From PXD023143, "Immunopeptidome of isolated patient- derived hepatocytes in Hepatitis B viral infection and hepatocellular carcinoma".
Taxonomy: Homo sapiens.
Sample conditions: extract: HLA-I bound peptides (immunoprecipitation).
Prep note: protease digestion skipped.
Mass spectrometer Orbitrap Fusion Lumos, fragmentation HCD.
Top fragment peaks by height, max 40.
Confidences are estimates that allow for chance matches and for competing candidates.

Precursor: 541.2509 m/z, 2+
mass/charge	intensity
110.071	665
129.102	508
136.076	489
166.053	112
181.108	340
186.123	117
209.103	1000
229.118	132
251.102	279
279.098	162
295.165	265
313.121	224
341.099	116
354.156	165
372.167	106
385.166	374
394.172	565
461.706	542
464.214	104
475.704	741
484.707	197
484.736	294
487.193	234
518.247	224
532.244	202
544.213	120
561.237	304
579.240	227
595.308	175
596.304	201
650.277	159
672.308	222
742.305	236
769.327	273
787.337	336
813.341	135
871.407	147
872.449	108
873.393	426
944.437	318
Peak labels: y2 (295.165), y5 (595.308), y7 (873.393), y8 (944.437), b2 (209.103), b3 (372.167), b4 (487.193), b5 (544.213), b6 (672.308), b7 (787.337), b7^2+ (394.172), b8^2+ (475.704), b3-18 (354.156), b7-18 (769.327), b7-18^2+ (385.166), a2 (181.108), p-18^2+ (532.244), int. GK (186.123), int. YD-28 (251.102), int. YD (279.098), int. YDGK (464.214), imm. H (110.071), imm. Y (136.076)
Best hit: HAYDGKDYI
Probability: 0.99
Monoisotopic mass: 1080.4876 Da | Intensity explained: 67% | Bonds covered: 8 of 8 | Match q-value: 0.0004 | Precursor neutral mass: 1080.487 Da | Order not shown by the fragments: none